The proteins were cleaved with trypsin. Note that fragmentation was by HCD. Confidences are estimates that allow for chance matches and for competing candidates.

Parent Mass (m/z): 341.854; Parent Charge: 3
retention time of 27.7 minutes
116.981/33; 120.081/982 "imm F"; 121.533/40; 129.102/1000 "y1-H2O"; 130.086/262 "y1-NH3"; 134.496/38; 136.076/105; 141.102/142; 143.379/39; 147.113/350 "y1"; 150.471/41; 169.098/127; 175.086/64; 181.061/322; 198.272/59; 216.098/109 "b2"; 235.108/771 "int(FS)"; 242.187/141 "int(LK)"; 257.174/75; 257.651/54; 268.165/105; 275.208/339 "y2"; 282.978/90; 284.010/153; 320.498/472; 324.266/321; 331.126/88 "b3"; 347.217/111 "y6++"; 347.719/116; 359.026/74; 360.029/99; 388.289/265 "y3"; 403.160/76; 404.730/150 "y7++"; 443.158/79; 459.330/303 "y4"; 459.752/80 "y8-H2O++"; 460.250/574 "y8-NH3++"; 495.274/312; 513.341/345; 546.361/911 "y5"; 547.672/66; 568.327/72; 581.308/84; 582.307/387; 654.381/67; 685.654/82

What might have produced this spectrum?
* SQN(+0.98)FSALKK: secure

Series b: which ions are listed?
b2 and b3.